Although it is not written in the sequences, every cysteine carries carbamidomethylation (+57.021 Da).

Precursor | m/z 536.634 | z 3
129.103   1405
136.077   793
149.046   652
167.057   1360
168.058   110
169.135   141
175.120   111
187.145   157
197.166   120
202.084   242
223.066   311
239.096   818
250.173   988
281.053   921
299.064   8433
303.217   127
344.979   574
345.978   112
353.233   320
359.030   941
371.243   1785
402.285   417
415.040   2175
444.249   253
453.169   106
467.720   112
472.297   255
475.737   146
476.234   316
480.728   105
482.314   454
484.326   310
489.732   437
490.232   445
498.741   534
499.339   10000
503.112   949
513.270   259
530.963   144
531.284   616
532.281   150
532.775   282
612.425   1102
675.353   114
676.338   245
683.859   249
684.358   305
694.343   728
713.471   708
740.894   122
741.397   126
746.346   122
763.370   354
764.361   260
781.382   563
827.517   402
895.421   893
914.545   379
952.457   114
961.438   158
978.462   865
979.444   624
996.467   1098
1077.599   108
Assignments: y1-H2O+ at 129.103, imm. Y at 136.077, int SN at 202.084, y4++ at 250.173, y2+ at 303.217, int PVR at 353.233, y3+ at 402.285, b4+ at 444.249, y4-NH3+ at 482.314, b9-H2O++ at 489.732, b9-NH3++ at 490.232, b9++ at 498.741, y4+ at 499.339, b5-H2O+ at 513.270, precursor-NH3+++ at 530.963, b5+ at 531.284, y5+ at 612.425, y12-NH3++ at 675.353, b6-H2O+ at 676.338, y12++ at 683.859, y12++ isotope at 684.358, b6+ at 694.343, y6+ at 713.471, b7-H2O+ at 763.370, b7-NH3+ at 764.361, b7+ at 781.382, y7+ at 827.517, b8+ at 895.421, y8+ at 914.545, b9-H2O+ at 978.462, b9-NH3+ at 979.444, b9+ at 996.467, y9+ at 1077.599
Rank 1: KLSDSYSNTLPVRK
Reliability: confident, 99%
Calculated mass: 1606.8679 Da
From protein: BAR/IMD domain-containing adapter protein 2 (BAIAP2, Q9UQB8)
Organism: Homo sapiens
Neutral mass: 1606.880 Da
Residues whose order the peaks leave open: K1-L2, S3-D4, R13-K14

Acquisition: The material is from Homo sapiens. Tandem mass spectra were obtained by HCD.